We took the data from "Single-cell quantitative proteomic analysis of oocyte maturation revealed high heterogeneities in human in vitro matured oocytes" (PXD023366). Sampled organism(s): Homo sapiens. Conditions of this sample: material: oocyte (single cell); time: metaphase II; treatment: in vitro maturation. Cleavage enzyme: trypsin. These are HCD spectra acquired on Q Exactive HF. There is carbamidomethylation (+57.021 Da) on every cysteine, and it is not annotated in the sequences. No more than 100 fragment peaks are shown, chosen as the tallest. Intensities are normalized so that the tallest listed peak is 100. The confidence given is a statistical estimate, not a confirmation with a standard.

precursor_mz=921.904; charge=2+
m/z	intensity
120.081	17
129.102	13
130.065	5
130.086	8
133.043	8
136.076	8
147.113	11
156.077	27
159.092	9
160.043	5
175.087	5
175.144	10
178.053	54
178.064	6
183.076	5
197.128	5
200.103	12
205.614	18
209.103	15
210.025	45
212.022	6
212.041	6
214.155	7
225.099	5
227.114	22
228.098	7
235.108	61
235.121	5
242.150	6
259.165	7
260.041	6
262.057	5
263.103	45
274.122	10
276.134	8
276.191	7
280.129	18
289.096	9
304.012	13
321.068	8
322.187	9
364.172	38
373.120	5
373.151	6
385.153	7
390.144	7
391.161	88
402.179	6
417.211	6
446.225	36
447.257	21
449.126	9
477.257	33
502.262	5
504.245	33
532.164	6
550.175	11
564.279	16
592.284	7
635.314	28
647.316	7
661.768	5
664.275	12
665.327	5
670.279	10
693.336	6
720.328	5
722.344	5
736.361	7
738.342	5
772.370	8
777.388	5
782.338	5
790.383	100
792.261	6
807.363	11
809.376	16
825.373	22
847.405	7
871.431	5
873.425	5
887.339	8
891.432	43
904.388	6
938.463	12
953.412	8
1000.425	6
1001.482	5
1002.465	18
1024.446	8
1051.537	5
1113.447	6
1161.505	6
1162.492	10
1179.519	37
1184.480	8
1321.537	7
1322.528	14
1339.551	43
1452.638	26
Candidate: DFQLCCQTPTDLHAH, 99%
Explained intensity: 61% | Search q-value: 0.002 | Organism: Homo sapiens | Neutral mass: 1841.793 Da | Termini: one end was not made by the enzyme | Residues whose order the peaks leave open: D1-F2, C6-Q7
Fragment annotation: immonium F at 120.081, immonium C(cam) at 133.043, y_1 at 156.077, y_2-H2O at 209.103, internal QL-CO at 214.155, y_2 at 227.114, a_2 at 235.108, internal QL at 242.150, b_2 at 263.103, internal LC at 274.122, internal FQ at 276.134, internal CQ at 289.096, internal CC at 321.068, internal LHA at 322.187, y_3 at 364.172, b_3-H2O at 373.151, internal CQT at 390.144, b_3 at 391.161, internal QLC at 402.179, internal CCQ at 449.126, y_4 at 477.257, b_4 at 504.245, internal CCQT at 550.175, internal PTDLH at 564.279, y_5 at 592.284, internal PTDLHA at 635.314, y_11-NH3^2+ at 661.768, b_5 at 664.275, y_11^2+ at 670.279, y_6 at 693.336, y_7-H2O at 772.370, y_13-NH3^2+ at 782.338, y_7 at 790.383, y_8-H2O at 873.425, y_8 at 891.432, y_9-H2O at 1001.482, y_9-NH3 at 1002.465, y_10-H2O at 1161.505, y_10-NH3 at 1162.492, y_10 at 1179.519, y_11-H2O at 1321.537, y_11-NH3 at 1322.528, y_11 at 1339.551, y_12 at 1452.638